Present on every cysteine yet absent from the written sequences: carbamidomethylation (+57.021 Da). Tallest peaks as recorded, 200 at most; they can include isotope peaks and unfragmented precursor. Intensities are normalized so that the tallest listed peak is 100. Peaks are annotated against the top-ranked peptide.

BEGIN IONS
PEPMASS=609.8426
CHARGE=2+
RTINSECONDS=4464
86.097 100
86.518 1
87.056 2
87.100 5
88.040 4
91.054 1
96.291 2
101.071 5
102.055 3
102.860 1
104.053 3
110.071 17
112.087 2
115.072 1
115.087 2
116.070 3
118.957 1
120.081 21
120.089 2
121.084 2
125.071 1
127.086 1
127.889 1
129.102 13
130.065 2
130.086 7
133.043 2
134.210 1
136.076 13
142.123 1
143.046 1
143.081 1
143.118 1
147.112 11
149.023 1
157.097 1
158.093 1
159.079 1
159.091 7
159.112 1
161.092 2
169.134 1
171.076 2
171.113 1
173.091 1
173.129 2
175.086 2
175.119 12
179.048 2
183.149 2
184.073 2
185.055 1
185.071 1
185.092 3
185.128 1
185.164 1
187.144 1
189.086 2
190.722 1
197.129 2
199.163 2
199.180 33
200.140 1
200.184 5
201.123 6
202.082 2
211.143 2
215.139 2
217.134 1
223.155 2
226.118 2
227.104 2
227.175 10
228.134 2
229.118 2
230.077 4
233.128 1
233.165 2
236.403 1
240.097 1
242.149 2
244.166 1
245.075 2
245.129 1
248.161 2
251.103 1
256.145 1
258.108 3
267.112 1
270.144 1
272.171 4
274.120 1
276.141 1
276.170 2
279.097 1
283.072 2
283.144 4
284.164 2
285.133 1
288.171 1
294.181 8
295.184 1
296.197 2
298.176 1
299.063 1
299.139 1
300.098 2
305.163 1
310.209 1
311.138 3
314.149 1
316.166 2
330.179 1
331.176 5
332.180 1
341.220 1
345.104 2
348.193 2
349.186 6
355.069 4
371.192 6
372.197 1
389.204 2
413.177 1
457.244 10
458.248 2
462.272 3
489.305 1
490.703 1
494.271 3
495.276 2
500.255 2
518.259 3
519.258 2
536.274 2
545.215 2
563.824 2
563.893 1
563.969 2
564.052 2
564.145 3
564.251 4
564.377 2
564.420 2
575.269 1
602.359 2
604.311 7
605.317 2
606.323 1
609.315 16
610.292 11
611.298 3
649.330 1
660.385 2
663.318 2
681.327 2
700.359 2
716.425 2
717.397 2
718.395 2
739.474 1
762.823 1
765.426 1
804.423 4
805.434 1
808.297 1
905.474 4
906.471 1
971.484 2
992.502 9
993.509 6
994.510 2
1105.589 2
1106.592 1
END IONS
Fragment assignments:
147.112: y1 +K
294.181: y2 +F
457.244: y3 +Y
604.311: y4 +F
717.397: y5 +L
804.423: y6 +S
905.474: y7 +T
992.502: y8 +S
1105.589: y9 +L
227.175: b2 +LL
129.102: y1-H2O
130.086: y1-NH3
276.170: y2-H2O
296.197: b3-H2O
199.180: a2
161.092: int(ST-CO)
171.076: int(ST-H2O)
173.129: int(LS-CO)
189.086: int(ST)
201.123: int(LS)
283.144: int(FY-CO)
311.138: int(FY)
330.179: int(SLF-H2O)
348.193: int(SLF)
389.204: int(LSTS)
86.097: L/I immonium
120.081: F immonium
136.076: Y immonium
87.100: L/I immonium 13C
121.084: F immonium 13C
200.184: a2 13C
295.184: y2 13C
458.248: y3 13C
605.317: y4 13C
606.323: y4 13C2
906.471: y7 13C
993.509: y8 13C
994.510: y8 13C2
1106.592: y9 13C
Candidate sequences:
- LLSTSLFYFK: 99%
Modifications: none; Calculated monoisotopic mass: 1217.6696 Da; Precursor mass error: +0.8 ppm; Share of listed intensity explained: 51%; Backbone bonds with an ion: 9 of 9; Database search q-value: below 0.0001; Stretches of unproven order: none

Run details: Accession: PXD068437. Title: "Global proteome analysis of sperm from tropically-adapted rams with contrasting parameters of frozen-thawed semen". The sample comes from Ovis aries. Sample details: strain: hair sheep. Enzyme: trypsin. Instrument of acquisition: Q Exactive Plus.